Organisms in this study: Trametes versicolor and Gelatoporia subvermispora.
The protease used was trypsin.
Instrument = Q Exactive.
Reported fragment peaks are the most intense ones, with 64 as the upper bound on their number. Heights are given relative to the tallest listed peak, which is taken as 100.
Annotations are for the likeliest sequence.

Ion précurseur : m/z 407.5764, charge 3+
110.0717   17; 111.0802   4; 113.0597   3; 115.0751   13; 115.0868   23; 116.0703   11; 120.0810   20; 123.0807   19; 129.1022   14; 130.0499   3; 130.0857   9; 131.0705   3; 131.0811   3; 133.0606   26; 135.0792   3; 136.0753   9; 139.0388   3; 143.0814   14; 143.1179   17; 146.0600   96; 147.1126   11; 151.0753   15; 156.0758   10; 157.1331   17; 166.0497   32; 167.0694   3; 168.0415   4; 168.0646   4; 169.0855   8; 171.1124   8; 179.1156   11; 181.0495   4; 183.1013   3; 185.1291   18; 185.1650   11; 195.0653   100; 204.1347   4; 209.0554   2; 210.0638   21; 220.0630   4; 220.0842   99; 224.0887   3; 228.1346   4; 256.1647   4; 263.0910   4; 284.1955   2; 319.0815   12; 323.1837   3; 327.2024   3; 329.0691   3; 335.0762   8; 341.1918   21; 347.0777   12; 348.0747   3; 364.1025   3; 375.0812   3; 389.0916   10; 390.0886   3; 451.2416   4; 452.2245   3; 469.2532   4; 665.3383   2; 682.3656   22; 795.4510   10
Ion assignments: [(110.0717, "Imm-H"), (115.0868, "a2"), (129.1022, "y1-H2O"), (130.0857, "y1-NH3"), (143.0814, "b2"), (147.1126, "y1"), (204.1347, "y2"), (256.1647, "b3"), (323.1837, "y3-H2O"), (327.2024, "b4"), (341.1918, "y3"), (451.2416, "y4-H2O"), (452.2245, "y4-NH3"), (469.2532, "y4"), (665.3383, "y6-NH3"), (682.3656, "y6"), (795.4510, "y7")]
Hits:
* AALAVINVQHGK (0.99)
Modified residues: none
Molecular formula: C54H93N17O15
Precursor mass error: +3.0 ppm
Explained intensity: 20%
Backbone bonds with an ion: 9 of 11
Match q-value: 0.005